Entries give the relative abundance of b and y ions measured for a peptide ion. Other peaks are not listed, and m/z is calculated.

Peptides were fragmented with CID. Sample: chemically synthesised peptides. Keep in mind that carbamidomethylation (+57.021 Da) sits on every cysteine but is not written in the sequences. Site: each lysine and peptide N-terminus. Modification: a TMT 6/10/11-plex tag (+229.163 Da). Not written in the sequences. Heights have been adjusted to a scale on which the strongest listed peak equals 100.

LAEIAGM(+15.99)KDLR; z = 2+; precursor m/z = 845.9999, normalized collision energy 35
288.203 100 y2
543.334 50 b3
656.418 25 b4
727.455 25 b5
758.944 25 b10(2+)
784.477 25 b6
1403.797 100 b9

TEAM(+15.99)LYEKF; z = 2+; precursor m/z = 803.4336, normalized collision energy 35
331.218 15 b1
460.260 53 b2
464.771 1 y5(2+)
523.344 78 y2
531.298 29 b3
573.807 1 y7(2+)
638.328 17 y8(2+)
652.387 36 y3
678.333 17 b4
720.894 100 b8(2+)
791.417 12 b5
815.450 45 y4
928.534 35 y5
954.480 20 b6
1075.570 13 y6
1083.523 54 b7
1146.607 27 y7
1275.649 13 y8

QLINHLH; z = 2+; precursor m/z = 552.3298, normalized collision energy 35
156.077 5 y1
269.161 10 y2
358.229 3 b1
406.220 4 y3
418.253 100 b5(2+)
471.313 6 b2
474.795 61 b6(2+)
520.263 11 y4
584.397 10 b3
633.347 2 y5
698.440 27 b4
746.431 2 y6
835.499 37 b5
948.583 84 b6

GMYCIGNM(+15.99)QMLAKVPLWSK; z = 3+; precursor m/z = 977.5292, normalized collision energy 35
376.276 7 y1
463.308 7 y2
649.387 7 y3
658.429 7 y7(2+)
741.326 7 b4
854.410 13 b5
859.524 100 y5
958.592 20 y6
986.998 20 b13(2+)
1036.532 53 b14(2+)
1386.887 13 y8

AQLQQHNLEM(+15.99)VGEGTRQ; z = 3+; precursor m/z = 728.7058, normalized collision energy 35
429.266 12 b2
461.247 33 y4
468.267 33 b6(2+)
511.732 17 y9(2+)
525.288 88 b7(2+)
542.350 12 b3
568.274 12 y10(2+)
581.830 71 b8(2+)
590.289 12 y5
646.351 67 b9(2+)
647.311 100 y6
670.409 29 b4
693.825 25 y12(2+)
719.869 25 b10(2+)
746.379 29 y7
769.403 42 b11(2+)
797.914 12 b12(2+)
798.467 58 b5
862.435 25 b13(2+)
890.946 4 b14(2+)
893.415 29 y8
935.526 12 b6
941.470 8 b15(2+)
1019.521 8 b16(2+)
1022.457 33 y9
1135.541 25 y10
1249.584 21 y11